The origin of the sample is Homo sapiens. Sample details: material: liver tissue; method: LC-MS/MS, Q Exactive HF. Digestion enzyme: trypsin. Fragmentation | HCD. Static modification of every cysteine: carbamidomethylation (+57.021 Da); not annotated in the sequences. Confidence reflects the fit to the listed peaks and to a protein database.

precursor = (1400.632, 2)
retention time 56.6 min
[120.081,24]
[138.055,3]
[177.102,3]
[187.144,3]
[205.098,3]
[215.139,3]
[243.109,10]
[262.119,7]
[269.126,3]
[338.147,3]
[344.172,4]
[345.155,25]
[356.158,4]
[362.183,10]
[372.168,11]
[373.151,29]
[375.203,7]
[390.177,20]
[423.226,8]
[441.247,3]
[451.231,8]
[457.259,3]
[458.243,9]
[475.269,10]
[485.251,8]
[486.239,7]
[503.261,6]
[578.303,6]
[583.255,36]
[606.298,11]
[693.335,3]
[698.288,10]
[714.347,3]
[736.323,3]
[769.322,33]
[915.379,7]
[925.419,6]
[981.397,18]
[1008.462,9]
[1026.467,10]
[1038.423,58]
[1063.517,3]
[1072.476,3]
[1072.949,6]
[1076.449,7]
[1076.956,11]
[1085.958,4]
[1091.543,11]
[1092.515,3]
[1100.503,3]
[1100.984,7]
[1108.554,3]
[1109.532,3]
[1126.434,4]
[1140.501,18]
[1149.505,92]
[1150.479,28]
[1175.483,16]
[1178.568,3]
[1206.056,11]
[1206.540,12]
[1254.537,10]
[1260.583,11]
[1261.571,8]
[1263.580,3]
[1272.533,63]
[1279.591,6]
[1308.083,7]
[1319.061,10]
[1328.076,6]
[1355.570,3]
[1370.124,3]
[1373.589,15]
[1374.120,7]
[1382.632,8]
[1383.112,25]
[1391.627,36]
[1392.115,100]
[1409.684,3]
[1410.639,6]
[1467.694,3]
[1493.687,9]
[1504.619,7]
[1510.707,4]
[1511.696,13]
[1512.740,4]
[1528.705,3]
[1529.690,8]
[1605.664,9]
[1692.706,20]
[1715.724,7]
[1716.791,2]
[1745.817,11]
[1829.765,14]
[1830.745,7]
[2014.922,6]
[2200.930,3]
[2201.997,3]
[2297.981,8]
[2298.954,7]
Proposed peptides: {"QGGFLPGGGSLHSTMTPHGPDADCFEK": "almost certain, 99%"}
PTMs: only the fixed ones
Chemical formula: C120H178N34O40S2
From protein: Homogentisate 1,2-dioxygenase (HGD, Q93099)
Taxon: Homo sapiens
Precursor neutral mass: 2799.249 Da
Order taken from the database: Q1-G2, G9-L11, P20-D21, F25-K27
What each peak is: 1392.12 precursor-NH3++, 1149.51 y22++, 1272.53 y11, 1038.42 y9, 1391.63 precursor-H2O++, 583.26 y4, 769.32 y6, 373.15 b4-NH3, 120.08 imm F, 390.18 b4, 1692.71 y15, 981.40 y8, 1140.50 y22-H2O++, 1175.48 y10, 1373.59 y12, 1829.77 y16, 1511.70 b16-NH3, 372.17 b4-H2O, 1091.54 b12-NH3, 1745.82 b18-NH3, 1206.06 y23++, 698.29 y5, 243.11 b3, 1319.06 b26-NH3++, 1254.54 y11-H2O, 362.18 a4, 475.27 a5, 1605.66 y14, 2297.98 y22, 423.23 y3, 485.25 b5-H2O, 1504.62 y13, 1100.98 y21++, 375.20 GGFL internal, 1308.08 y25++, 262.12 GGF internal, 915.38 y16++, 486.24 b5-NH3, 503.26 b5, 1279.59 y24++, 1410.64 b15-NH3, 1328.08 y26-NH3++, 2014.92 b21-NH3, 356.16 PGGGS internal, 1510.71 b16-H2O, 1528.71 b16, 1178.57 b13-NH3, 2200.93 y21, 177.10 GF-CO internal, 1409.68 b15-H2O, 1355.57 y12-H2O, 1100.50 b23-H2O++, 1072.48 y20++, 1108.55 b12, 714.35 b8, 269.13 PGGG internal, 205.10 GF internal